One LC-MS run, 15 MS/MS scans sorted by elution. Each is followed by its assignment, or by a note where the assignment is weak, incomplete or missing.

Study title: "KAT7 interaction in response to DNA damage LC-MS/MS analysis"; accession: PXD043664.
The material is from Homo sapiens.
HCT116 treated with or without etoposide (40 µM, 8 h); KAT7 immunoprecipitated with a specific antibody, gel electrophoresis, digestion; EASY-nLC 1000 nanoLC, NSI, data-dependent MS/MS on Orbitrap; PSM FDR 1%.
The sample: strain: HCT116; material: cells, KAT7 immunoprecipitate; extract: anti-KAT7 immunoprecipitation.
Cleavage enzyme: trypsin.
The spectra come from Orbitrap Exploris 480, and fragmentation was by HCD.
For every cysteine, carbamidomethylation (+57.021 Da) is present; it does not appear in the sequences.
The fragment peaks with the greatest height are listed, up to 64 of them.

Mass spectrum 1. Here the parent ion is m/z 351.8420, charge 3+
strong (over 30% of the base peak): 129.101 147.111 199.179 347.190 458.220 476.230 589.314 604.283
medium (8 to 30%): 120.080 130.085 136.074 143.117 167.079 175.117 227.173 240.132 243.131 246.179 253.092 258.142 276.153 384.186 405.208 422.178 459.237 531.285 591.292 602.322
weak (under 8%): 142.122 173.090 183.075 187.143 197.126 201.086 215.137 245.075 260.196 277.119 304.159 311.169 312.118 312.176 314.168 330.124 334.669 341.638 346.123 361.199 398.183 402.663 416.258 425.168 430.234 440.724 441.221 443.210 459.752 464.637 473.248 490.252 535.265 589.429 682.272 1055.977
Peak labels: no ion series assigned
Likeliest peptide: none found

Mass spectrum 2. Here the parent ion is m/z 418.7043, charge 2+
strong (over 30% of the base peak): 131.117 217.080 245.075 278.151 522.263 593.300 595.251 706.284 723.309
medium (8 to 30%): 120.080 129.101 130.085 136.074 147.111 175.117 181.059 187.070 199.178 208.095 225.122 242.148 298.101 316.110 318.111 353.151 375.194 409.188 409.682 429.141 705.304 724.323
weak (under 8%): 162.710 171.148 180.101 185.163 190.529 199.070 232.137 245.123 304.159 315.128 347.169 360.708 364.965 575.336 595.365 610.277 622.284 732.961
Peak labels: 147.111 is y1 +K; 278.151 is y2 +M; 409.188 is y3 +M; 595.251 is y5 +GE; 723.309 is y6 +Q; 242.148 is b2 +LQ; 129.101 is y1-H2O; 130.085 is y1-NH3; 705.304 is y6-H2O; 706.284 is y6-NH3; 353.151 is y6-H2O^2; 225.122 is b2-NH3; 315.128 is internal QGE; 318.111 is internal GEM
Likeliest peptide: LQGEMMK
Match probability: 0.85
Modified residues: none; Theoretical neutral mass: 835.3932 Da; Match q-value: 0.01; Protein: Vesicle-associated membrane protein-associated protein A (VAPA, Q9P0L0); Protein's organism: Homo sapiens; Order taken from the database: G3-E4

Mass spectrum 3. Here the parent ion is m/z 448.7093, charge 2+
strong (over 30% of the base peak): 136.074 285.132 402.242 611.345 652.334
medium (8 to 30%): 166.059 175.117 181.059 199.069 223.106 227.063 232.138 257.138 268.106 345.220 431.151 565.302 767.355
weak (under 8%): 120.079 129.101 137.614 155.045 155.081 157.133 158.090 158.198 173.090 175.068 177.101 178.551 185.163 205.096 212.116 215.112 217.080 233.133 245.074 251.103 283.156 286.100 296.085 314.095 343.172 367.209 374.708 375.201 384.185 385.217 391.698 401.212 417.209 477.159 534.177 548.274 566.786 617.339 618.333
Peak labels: no ion series assigned
Likeliest peptide: no confident match

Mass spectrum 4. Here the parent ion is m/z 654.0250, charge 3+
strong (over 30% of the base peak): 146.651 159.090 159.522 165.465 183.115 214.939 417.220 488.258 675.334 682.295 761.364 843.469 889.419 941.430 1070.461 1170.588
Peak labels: no ion series assigned
Likeliest peptide: unassigned

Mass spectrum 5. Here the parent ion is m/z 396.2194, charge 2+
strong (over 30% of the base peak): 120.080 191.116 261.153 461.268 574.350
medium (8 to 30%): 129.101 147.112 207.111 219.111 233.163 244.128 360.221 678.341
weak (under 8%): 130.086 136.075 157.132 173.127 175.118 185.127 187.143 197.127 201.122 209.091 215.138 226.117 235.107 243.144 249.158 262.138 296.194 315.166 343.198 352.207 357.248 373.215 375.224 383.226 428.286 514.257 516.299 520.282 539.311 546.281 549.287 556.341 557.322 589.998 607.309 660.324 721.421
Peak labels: no ion series assigned
Likeliest peptide: no confident match

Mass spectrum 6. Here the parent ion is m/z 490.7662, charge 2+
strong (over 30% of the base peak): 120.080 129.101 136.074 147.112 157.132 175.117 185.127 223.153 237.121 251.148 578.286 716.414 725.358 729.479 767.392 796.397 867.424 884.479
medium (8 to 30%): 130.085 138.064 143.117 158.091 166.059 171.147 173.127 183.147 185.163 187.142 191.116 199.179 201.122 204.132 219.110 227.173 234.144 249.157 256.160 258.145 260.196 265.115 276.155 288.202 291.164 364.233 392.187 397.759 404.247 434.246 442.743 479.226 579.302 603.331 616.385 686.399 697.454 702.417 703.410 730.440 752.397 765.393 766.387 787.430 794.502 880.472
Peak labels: no ion series assigned
Likeliest peptide: no reliable match

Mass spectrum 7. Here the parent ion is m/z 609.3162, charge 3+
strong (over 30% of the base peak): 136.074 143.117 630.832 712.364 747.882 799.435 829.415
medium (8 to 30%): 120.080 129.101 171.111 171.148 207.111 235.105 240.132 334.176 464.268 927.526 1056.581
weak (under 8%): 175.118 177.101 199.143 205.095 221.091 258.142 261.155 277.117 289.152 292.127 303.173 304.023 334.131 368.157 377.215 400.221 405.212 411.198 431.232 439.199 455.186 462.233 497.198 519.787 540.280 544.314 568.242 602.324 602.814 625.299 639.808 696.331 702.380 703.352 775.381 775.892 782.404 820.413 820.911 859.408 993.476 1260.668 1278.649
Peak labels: no ion series assigned
Likeliest peptide: no confident match
Some peaks fit a peptide that may have been co-isolated: GIYAYGFEKPSAIQQR (3+, m/z 609.98): 171.111 is b2; 175.118 is y1; 334.176 is b3; 405.212 is b4; 625.299 is b6; 1056.581 is y9; 1260.668 is y11

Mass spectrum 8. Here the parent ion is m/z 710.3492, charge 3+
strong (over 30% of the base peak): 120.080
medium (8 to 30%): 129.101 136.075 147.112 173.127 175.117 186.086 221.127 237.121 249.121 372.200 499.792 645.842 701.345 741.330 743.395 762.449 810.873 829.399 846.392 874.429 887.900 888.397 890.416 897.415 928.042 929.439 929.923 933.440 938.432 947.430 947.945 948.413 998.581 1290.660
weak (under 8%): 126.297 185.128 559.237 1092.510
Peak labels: no ion series assigned
Likeliest peptide: no confident match

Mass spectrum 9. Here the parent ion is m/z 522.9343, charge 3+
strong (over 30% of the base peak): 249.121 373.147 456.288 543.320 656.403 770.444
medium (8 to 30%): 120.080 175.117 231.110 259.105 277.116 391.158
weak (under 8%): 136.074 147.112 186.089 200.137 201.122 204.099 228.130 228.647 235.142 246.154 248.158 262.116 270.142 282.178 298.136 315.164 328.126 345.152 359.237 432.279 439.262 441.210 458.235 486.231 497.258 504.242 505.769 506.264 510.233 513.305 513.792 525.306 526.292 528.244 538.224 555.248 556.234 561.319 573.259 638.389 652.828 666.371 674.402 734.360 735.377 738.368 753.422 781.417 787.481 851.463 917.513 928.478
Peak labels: no ion series assigned
Likeliest peptide: not identified

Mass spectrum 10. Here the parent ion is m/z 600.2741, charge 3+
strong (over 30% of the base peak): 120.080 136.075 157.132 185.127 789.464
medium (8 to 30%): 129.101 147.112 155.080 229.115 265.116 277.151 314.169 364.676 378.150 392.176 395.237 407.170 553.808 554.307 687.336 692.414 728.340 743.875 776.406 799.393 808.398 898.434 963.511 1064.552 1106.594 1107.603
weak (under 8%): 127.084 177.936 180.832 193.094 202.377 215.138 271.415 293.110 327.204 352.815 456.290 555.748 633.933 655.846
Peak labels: no ion series assigned
Likeliest peptide: unassigned

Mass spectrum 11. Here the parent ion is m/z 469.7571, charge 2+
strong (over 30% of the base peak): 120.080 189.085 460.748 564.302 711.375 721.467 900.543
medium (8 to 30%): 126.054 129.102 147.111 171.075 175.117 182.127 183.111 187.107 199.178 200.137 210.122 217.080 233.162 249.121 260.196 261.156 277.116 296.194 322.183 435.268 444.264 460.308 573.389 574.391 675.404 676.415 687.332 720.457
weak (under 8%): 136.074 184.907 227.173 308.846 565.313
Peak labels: no ion series assigned
Likeliest peptide: no reliable match

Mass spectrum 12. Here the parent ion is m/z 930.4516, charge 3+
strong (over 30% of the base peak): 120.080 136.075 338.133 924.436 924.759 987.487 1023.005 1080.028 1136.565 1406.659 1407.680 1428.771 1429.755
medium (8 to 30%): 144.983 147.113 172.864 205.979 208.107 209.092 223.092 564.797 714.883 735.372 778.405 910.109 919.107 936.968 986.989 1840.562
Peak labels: no ion series assigned
Likeliest peptide: none found

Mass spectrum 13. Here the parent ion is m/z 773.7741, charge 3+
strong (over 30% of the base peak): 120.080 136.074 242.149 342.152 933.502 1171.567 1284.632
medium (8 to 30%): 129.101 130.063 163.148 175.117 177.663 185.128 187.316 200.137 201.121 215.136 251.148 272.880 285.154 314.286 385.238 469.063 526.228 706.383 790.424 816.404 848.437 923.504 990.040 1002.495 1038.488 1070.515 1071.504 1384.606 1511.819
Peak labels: no ion series assigned
Likeliest peptide: unknown

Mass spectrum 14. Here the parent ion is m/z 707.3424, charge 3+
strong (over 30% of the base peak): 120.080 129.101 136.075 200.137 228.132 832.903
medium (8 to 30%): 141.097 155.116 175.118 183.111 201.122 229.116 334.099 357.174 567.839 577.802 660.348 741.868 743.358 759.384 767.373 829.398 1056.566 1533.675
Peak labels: no ion series assigned
Likeliest peptide: unidentified

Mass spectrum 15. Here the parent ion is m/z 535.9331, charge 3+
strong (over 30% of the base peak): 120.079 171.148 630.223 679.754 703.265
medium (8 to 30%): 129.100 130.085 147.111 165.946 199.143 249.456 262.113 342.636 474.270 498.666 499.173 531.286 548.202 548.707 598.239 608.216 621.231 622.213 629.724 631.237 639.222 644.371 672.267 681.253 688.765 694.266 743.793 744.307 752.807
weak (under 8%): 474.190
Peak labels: no ion series assigned
Likeliest peptide: not identified